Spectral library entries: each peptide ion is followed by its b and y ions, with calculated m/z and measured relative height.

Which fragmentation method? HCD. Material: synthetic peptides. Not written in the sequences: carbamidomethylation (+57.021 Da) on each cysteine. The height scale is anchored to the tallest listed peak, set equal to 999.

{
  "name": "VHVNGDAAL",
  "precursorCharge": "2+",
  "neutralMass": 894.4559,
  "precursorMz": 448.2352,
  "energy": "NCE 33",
  "mz": [132.102, 693.331, 237.135, 622.294, 336.203, 203.139, 764.369, 450.246, 311.651, 507.267],
  "rel": [999, 639, 619, 539, 410, 260, 170, 90, 80, 80],
  "label": ["y1", "b7", "b2", "b6", "b3", "y2", "b8", "b4", "b6++", "b5"]
}

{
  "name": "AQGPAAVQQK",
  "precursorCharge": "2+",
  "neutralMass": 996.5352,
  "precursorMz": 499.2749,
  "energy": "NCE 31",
  "mz": [798.447, 200.103, 741.425, 573.336, 502.298, 371.216, 644.373, 257.124, 403.230, 399.727, 275.171, 147.113, 595.320, 425.214, 463.756],
  "rel": [999, 420, 260, 190, 180, 160, 140, 130, 120, 70, 60, 40, 20, 10, 10],
  "label": ["y8", "b2", "y7", "y5", "y4", "y7++", "y6", "b3", "y3", "y8++", "y2", "y1", "b7", "b5", "y9++"]
}

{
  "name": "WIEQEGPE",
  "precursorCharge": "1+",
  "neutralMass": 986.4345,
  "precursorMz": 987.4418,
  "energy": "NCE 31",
  "mz": [245.113, 300.171, 302.135, 429.213, 431.177, 557.272, 559.236, 686.314],
  "rel": [999, 639, 589, 529, 310, 310, 180, 140],
  "label": ["y2", "b2", "y3", "b3", "y4", "b4", "y5", "b5"]
}

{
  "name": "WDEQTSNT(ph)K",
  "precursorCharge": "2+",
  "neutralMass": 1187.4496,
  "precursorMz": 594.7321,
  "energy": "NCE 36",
  "mz": [630.249, 529.202, 147.113, 1002.378, 302.114, 431.156, 442.170, 758.308],
  "rel": [999, 749, 659, 659, 629, 480, 210, 200],
  "label": ["y5", "y4", "y1", "y8", "b2", "b3", "y3", "y6"]
}

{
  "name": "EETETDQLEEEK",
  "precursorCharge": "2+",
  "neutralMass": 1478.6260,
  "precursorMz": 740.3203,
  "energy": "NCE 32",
  "mz": [991.458, 890.410, 534.241, 259.092, 1221.548, 647.325, 405.198, 1120.500, 276.155, 775.383, 147.113, 360.140, 388.195, 489.183, 611.278, 946.400, 496.233, 590.230],
  "rel": [999, 579, 519, 490, 480, 400, 300, 300, 260, 260, 250, 80, 40, 30, 30, 30, 20, 20],
  "label": ["y8", "y7", "y4", "b2", "y10", "y5", "y3", "y9", "y2", "y6", "y1", "b3", "y6++", "b4", "y10++", "b8", "y8++", "b5"]
}

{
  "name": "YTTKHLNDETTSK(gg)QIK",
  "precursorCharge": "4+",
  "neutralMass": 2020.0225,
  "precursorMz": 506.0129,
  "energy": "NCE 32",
  "mz": [717.425, 147.113, 487.241, 265.118, 818.473, 551.762, 260.197, 602.286, 388.255, 919.521, 652.810, 696.326, 764.392, 359.216, 619.994, 586.311, 744.404, 1102.516, 409.740, 429.727, 509.930, 639.320, 350.193, 464.244, 545.265],
  "rel": [999, 809, 559, 450, 390, 380, 370, 360, 280, 190, 160, 140, 140, 130, 120, 110, 100, 100, 80, 80, 80, 80, 60, 60, 60],
  "label": ["y5", "y1", "b8++", "b2", "y6", "b9++", "y2", "b10++", "y3", "y7", "b11++", "b12++", "y12++", "y5++", "y15+++", "y14+++", "b6", "b9", "y6++", "b7++", "y12+++", "y10++", "y8+++", "y11+++", "b13+++"]
}

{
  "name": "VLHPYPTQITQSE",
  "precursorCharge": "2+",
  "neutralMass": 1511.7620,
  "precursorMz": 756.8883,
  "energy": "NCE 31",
  "mz": [936.494, 235.092, 148.060, 1049.578, 350.219, 610.335, 806.389, 1150.625, 1278.684, 363.151, 575.816, 468.751, 464.199, 683.362, 525.293, 404.721],
  "rel": [999, 829, 809, 649, 629, 470, 450, 300, 290, 250, 230, 180, 150, 120, 90, 60],
  "label": ["b8", "y2", "y1", "b9", "b3", "b5", "y7", "b10", "b11", "y3", "b10++", "b8++", "y4", "b12++", "b9++", "b7++"]
}

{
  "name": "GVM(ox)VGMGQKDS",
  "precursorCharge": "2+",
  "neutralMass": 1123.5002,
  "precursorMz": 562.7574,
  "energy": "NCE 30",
  "mz": [304.133, 722.314, 821.382, 534.252, 157.097, 968.418, 349.172, 484.712, 665.292, 221.077, 106.050, 904.438, 403.201, 460.222, 510.236, 591.263, 477.230, 776.343],
  "rel": [999, 839, 430, 280, 270, 270, 260, 200, 160, 130, 80, 80, 70, 60, 40, 40, 30, 20],
  "label": ["b3", "y7", "y8", "y5", "b2", "y9", "y3", "y9++", "y6", "y2", "y1", "b9", "b4", "b5", "b10++", "b6", "y4", "b8"]
}

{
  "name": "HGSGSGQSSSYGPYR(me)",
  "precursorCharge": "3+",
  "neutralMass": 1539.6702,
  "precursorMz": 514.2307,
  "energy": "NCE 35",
  "mz": [506.272, 669.336, 756.367, 611.253, 449.251, 483.195, 843.400, 426.173, 930.432, 189.135, 195.088, 225.129, 698.285, 339.141, 306.130, 349.646, 352.198, 282.120, 335.171, 872.349, 253.640, 785.317],
  "rel": [999, 529, 420, 360, 320, 300, 230, 210, 200, 170, 160, 90, 90, 80, 60, 60, 60, 50, 40, 40, 30, 10],
  "label": ["y4", "y5", "y6", "b7", "y3", "b6", "y7", "b5", "y8", "y1", "b2", "y3++", "b8", "b4", "b7++", "b8++", "y2", "b3", "y5++", "b10", "y4++", "b9"]
}

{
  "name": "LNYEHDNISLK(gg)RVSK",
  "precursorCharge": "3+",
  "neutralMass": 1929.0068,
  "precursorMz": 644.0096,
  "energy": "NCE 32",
  "mz": [705.894, 931.568, 851.947, 228.134, 770.416, 908.969, 637.365, 1158.695, 844.536, 731.452, 886.369, 1273.722, 147.113, 489.314, 234.145, 772.326, 1044.652],
  "rel": [999, 739, 729, 619, 470, 400, 340, 330, 320, 310, 260, 260, 200, 180, 170, 170, 160],
  "label": ["y11++", "y7", "y13++", "b2", "y12++", "y14++", "y10++", "y9", "y6", "y5", "b7", "y10", "y1", "y4", "y2", "b6", "y8"]
}